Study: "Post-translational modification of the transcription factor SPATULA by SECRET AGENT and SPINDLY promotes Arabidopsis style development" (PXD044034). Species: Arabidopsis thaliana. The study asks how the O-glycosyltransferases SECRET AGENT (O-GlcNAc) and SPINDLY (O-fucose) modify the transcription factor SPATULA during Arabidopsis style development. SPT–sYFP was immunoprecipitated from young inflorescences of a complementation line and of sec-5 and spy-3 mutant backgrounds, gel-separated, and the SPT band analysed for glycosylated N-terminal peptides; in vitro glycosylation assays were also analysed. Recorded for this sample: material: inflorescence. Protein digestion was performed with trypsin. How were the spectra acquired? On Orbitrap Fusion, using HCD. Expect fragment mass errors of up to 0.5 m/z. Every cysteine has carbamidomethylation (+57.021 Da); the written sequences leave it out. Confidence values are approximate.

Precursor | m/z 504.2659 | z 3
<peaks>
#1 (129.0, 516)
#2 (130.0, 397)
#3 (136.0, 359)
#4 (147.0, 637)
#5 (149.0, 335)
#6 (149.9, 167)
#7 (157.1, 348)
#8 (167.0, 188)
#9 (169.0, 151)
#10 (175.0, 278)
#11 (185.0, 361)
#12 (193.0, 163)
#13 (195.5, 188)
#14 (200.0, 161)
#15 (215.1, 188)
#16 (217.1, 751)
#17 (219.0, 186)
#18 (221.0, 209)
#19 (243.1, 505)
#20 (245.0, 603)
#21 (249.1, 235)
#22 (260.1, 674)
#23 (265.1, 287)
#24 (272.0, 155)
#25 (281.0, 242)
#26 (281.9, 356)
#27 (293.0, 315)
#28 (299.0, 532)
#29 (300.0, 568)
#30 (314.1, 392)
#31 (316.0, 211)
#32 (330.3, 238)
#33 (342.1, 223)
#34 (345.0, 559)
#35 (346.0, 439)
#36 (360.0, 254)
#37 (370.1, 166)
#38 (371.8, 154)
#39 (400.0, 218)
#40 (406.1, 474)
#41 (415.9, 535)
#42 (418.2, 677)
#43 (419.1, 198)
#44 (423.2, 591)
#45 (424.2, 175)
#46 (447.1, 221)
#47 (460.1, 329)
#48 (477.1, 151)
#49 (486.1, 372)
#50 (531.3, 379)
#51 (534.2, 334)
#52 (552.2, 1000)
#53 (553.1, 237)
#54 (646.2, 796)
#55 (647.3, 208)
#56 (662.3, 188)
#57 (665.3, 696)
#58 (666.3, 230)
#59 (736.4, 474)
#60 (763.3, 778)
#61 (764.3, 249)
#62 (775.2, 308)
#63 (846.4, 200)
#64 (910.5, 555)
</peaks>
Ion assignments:
147.0 y1 +K
260.1 y2 +L
423.2 y3 +Y
552.2 y4 +E
665.3 y5 +I
736.4 y6 +A
200.0 b2 +KA
418.2 b4 +SM
531.3 b5 +L
646.2 b6 +D
775.2 b7 +E
846.4 b8 +A
129.0 y1-H2O
400.0 b4-H2O
136.0 imm. Y
419.1 b4 13C
424.2 y3 13C
553.1 y4 13C
666.3 y5 13C
Leading candidate: KASMLDEAIEYLK
Probability correct: 0.99
Modifications: none; Theoretical neutral mass: 1509.7749 Da; Intensity explained: 37%; Bond coverage: 10 of 12; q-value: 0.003; Measured neutral mass: 1509.776 Da